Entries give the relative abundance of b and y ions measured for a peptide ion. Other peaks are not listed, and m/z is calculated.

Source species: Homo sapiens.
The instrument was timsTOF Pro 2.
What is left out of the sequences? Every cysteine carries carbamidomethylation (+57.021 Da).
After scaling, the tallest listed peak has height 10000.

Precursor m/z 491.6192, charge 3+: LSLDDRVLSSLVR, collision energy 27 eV
mz 680.383 | RelativeIntensity 4055 | ion y12²⁺ / mz 636.867 | RelativeIntensity 1351 | ion y11²⁺ /
mz 580.325 | RelativeIntensity 5405 | ion y10²⁺ / mz 561.336 | RelativeIntensity 6621 | ion y5 /
mz 522.812 | RelativeIntensity 10000 | ion y9²⁺ / mz 465.298 | RelativeIntensity 6079 | ion y8²⁺

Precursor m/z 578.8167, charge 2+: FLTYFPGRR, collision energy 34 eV
mz 982.515 | RelativeIntensity 6538 | ion b8 / mz 896.474 | RelativeIntensity 5962 | ion y7 /
mz 795.426 | RelativeIntensity 10000 | ion y6 / mz 672.339 | RelativeIntensity 1923 | ion b5 /
mz 632.363 | RelativeIntensity 8848 | ion y5 / mz 485.294 | RelativeIntensity 9229 | ion y4 /
mz 362.207 | RelativeIntensity 7886 | ion b3 / mz 331.220 | RelativeIntensity 4038 | ion y2 /
mz 261.160 | RelativeIntensity 5771 | ion b2

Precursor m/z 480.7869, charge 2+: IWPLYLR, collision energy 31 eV
mz 847.482 | RelativeIntensity 1059 | ion y6 / mz 661.403 | RelativeIntensity 10000 | ion y5 /
mz 564.350 | RelativeIntensity 2180 | ion y4 / mz 451.266 | RelativeIntensity 2150 | ion y3 /
mz 288.203 | RelativeIntensity 1121 | ion y2

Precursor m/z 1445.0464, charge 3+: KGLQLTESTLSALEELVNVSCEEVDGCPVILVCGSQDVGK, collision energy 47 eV
mz 1371.730 | RelativeIntensity 4707 | ion y13 / mz 1201.610 | RelativeIntensity 1960 | ion b22²⁺ /
mz 1175.609 | RelativeIntensity 9609 | ion y11 / mz 850.372 | RelativeIntensity 10000 | ion y8 /
mz 690.342 | RelativeIntensity 2157 | ion y7 / mz 204.134 | RelativeIntensity 8037 | ion y2

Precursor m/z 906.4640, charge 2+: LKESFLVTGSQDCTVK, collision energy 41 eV
mz 1570.742 | RelativeIntensity 1692 | ion y14 / mz 1441.699 | RelativeIntensity 1538 | ion y13 /
mz 1354.667 | RelativeIntensity 1692 | ion y12 / mz 1207.599 | RelativeIntensity 1846 | ion y11 /
mz 1190.642 | RelativeIntensity 1846 | ion b11 / mz 1094.515 | RelativeIntensity 8154 | ion y10 /
mz 1062.583 | RelativeIntensity 4614 | ion b10 / mz 995.446 | RelativeIntensity 1846 | ion y9 /
mz 975.551 | RelativeIntensity 10000 | ion b9 / mz 918.529 | RelativeIntensity 6309 | ion b8 /
mz 894.399 | RelativeIntensity 5078 | ion y8 / mz 750.345 | RelativeIntensity 6309 | ion y6 /
mz 718.413 | RelativeIntensity 3999 | ion b6 / mz 622.286 | RelativeIntensity 7075 | ion y5 /
mz 605.329 | RelativeIntensity 8306 | ion b5 / mz 507.260 | RelativeIntensity 3538 | ion y4 /
mz 458.261 | RelativeIntensity 3999 | ion b4 / mz 371.229 | RelativeIntensity 3845 | ion b3

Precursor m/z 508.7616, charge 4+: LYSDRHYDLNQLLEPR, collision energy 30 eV
mz 1277.591 | RelativeIntensity 1005 | ion b10 / mz 1163.548 | RelativeIntensity 2238 | ion b9 /
mz 1050.464 | RelativeIntensity 1416 | ion b8 / mz 935.437 | RelativeIntensity 1689 | ion b7 /
mz 816.412 | RelativeIntensity 502 | ion b13²⁺ / mz 703.328 | RelativeIntensity 2192 | ion b11²⁺ /
mz 699.362 | RelativeIntensity 1278 | ion y11²⁺ / mz 639.299 | RelativeIntensity 913 | ion b10²⁺ /
mz 635.315 | RelativeIntensity 1689 | ion b5 / mz 627.382 | RelativeIntensity 1187 | ion y5 /
mz 582.278 | RelativeIntensity 502 | ion b9²⁺ / mz 525.736 | RelativeIntensity 4521 | ion b8²⁺ /
mz 514.298 | RelativeIntensity 10000 | ion y4 / mz 468.222 | RelativeIntensity 1598 | ion b7²⁺ /
mz 401.214 | RelativeIntensity 4749 | ion y3 / mz 277.155 | RelativeIntensity 3882 | ion b2 /
mz 272.172 | RelativeIntensity 2603 | ion y2

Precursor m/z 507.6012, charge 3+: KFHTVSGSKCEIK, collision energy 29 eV
mz 1108.567 | RelativeIntensity 1370 | ion y10 / mz 1007.519 | RelativeIntensity 6714 | ion y9 /
mz 908.451 | RelativeIntensity 3013 | ion y8 / mz 844.431 | RelativeIntensity 3152 | ion b8 /
mz 821.419 | RelativeIntensity 3152 | ion y7 / mz 764.397 | RelativeIntensity 10000 | ion y6 /
mz 700.378 | RelativeIntensity 3289 | ion b6 / mz 677.365 | RelativeIntensity 3699 | ion y5 /
mz 623.316 | RelativeIntensity 9727 | ion y11²⁺ / mz 613.346 | RelativeIntensity 1370 | ion b5 /
mz 566.782 | RelativeIntensity 3425 | ion b10²⁺ / mz 549.270 | RelativeIntensity 1781 | ion y4 /
mz 514.277 | RelativeIntensity 6025 | ion b4 / mz 454.729 | RelativeIntensity 6851 | ion y8²⁺ /
mz 413.230 | RelativeIntensity 1506 | ion b3 / mz 411.213 | RelativeIntensity 3289 | ion y7²⁺ /
mz 260.197 | RelativeIntensity 1506 | ion y2

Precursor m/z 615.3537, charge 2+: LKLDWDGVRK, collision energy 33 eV
mz 1116.616 | RelativeIntensity 4260 | ion y9 / mz 988.521 | RelativeIntensity 2037 | ion y8 /
mz 875.437 | RelativeIntensity 5186 | ion y7 / mz 771.404 | RelativeIntensity 5000 | ion b6 /
mz 760.410 | RelativeIntensity 10000 | ion y6 / mz 574.331 | RelativeIntensity 5928 | ion y5 /
mz 470.297 | RelativeIntensity 2037 | ion b4 / mz 459.304 | RelativeIntensity 7964 | ion y4

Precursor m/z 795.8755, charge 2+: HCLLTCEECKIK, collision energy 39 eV
mz 1453.685 | RelativeIntensity 6958 | ion y11 / mz 1331.554 | RelativeIntensity 5220 | ion b10 /
mz 1293.654 | RelativeIntensity 8262 | ion y10 / mz 1180.570 | RelativeIntensity 8477 | ion y9 /
mz 1067.486 | RelativeIntensity 2391 | ion y8 / mz 966.438 | RelativeIntensity 10000 | ion y7 /
mz 914.386 | RelativeIntensity 5000 | ion b7 / mz 548.323 | RelativeIntensity 9131 | ion y4 /
mz 524.265 | RelativeIntensity 5000 | ion b4 / mz 411.181 | RelativeIntensity 6738 | ion b3 /
mz 388.292 | RelativeIntensity 4348 | ion y3 / mz 298.097 | RelativeIntensity 8477 | ion b2

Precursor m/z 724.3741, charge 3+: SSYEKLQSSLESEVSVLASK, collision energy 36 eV
mz 1252.606 | RelativeIntensity 1134 | ion b11 / mz 1248.668 | RelativeIntensity 3506 | ion y12 /
mz 1161.636 | RelativeIntensity 2474 | ion y11 / mz 1048.552 | RelativeIntensity 4331 | ion y10 /
mz 1010.479 | RelativeIntensity 4434 | ion b9 / mz 969.489 | RelativeIntensity 2371 | ion b18²⁺ /
mz 919.509 | RelativeIntensity 3918 | ion y9 / mz 836.415 | RelativeIntensity 2783 | ion b7 /
mz 827.894 | RelativeIntensity 4536 | ion b15²⁺ / mz 734.844 | RelativeIntensity 4021 | ion b13²⁺ /
mz 708.356 | RelativeIntensity 3298 | ion b6 / mz 703.435 | RelativeIntensity 4331 | ion y7 /
mz 670.322 | RelativeIntensity 2371 | ion b12²⁺ / mz 624.838 | RelativeIntensity 1134 | ion y12²⁺ /
mz 604.366 | RelativeIntensity 10000 | ion y6 / mz 595.272 | RelativeIntensity 1031 | ion b5 /
mz 581.322 | RelativeIntensity 3813 | ion y11²⁺ / mz 562.285 | RelativeIntensity 5156 | ion b10²⁺ /
mz 524.780 | RelativeIntensity 3813 | ion y10²⁺ / mz 517.334 | RelativeIntensity 2268 | ion y5 /
mz 418.266 | RelativeIntensity 2062 | ion y4 / mz 305.182 | RelativeIntensity 2681 | ion y3

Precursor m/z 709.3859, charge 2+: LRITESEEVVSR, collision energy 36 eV
mz 1243.653 | RelativeIntensity 743 | ion b11 / mz 1156.621 | RelativeIntensity 7363 | ion b10 /
mz 1148.579 | RelativeIntensity 3176 | ion y10 / mz 1057.552 | RelativeIntensity 3582 | ion b9 /
mz 1035.495 | RelativeIntensity 3040 | ion y9 / mz 958.484 | RelativeIntensity 4189 | ion b8 /
mz 934.448 | RelativeIntensity 3311 | ion y8 / mz 829.441 | RelativeIntensity 4866 | ion b7 /
mz 805.405 | RelativeIntensity 2500 | ion y7 / mz 718.373 | RelativeIntensity 1824 | ion y6 /
mz 700.399 | RelativeIntensity 1959 | ion b6 / mz 613.367 | RelativeIntensity 1757 | ion b5 /
mz 589.330 | RelativeIntensity 2771 | ion y5 / mz 484.324 | RelativeIntensity 4460 | ion b4 /
mz 460.288 | RelativeIntensity 10000 | ion y4 / mz 383.277 | RelativeIntensity 3513 | ion b3 /
mz 361.219 | RelativeIntensity 1959 | ion y3 / mz 270.192 | RelativeIntensity 3513 | ion b2 /
mz 262.151 | RelativeIntensity 1959 | ion y2

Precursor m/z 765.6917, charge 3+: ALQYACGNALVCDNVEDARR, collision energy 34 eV
mz 1134.496 | RelativeIntensity 2927 | ion y9 / mz 1055.973 | RelativeIntensity 1219 | ion y18²⁺ /
mz 991.944 | RelativeIntensity 5000 | ion y17²⁺ / mz 949.420 | RelativeIntensity 1219 | ion b9 /
mz 910.412 | RelativeIntensity 1464 | ion y16²⁺ / mz 878.383 | RelativeIntensity 4390 | ion b8 /
mz 874.894 | RelativeIntensity 6953 | ion y15²⁺ / mz 859.438 | RelativeIntensity 5488 | ion y7 /
mz 794.878 | RelativeIntensity 1708 | ion y14²⁺ / mz 766.368 | RelativeIntensity 4023 | ion y13²⁺ /
mz 764.340 | RelativeIntensity 5732 | ion b7 / mz 673.828 | RelativeIntensity 5488 | ion y11²⁺ /
mz 617.286 | RelativeIntensity 1586 | ion y10²⁺ / mz 567.751 | RelativeIntensity 2439 | ion y9²⁺ /
mz 547.287 | RelativeIntensity 7681 | ion b5 / mz 517.284 | RelativeIntensity 10000 | ion y4 /
mz 476.250 | RelativeIntensity 4878 | ion b4 / mz 402.257 | RelativeIntensity 6343 | ion y3 /
mz 313.187 | RelativeIntensity 10000 | ion b3